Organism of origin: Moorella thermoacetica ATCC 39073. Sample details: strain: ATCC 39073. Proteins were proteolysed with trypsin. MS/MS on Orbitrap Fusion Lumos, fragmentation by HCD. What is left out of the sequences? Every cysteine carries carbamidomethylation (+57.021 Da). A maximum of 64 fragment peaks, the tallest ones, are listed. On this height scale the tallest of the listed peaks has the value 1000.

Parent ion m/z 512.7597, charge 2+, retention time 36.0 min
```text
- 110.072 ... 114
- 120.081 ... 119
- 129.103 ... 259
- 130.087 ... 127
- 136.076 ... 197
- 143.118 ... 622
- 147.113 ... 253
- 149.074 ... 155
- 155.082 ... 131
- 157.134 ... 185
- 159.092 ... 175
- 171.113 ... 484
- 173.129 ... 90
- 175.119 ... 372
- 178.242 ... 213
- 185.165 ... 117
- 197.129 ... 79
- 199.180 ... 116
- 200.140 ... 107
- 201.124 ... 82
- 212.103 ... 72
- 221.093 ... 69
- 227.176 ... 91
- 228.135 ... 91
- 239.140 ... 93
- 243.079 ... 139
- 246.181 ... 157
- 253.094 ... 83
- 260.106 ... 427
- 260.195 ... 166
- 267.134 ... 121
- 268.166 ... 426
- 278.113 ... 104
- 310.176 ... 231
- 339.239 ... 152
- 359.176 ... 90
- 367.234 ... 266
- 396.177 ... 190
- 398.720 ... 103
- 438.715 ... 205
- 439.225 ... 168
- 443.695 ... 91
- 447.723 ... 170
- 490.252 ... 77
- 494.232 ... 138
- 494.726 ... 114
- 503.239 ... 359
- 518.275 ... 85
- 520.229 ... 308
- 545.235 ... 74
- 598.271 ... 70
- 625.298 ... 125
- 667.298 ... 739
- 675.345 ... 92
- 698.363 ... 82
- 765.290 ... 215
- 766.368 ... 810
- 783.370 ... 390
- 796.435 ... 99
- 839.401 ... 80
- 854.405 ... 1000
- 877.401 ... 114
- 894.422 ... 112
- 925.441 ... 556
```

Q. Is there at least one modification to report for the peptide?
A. No, there is none to report.

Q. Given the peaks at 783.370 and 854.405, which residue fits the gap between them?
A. They sit 71.035 apart, and that matches alanine (A) (residue mass 71.037).

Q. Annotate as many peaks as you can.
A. 129.103 y1-H2O | 130.087 y1-NH3 | 136.076 Y immonium | 143.118 a2 | 147.113 y1 | 159.092 W immonium | 171.113 b2 | 310.176 y2 | 625.298 y4 | 783.370 y6 | 854.405 y7 | 925.441 y8

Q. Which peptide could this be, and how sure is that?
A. VAAGTWEYK
Certainty: 99%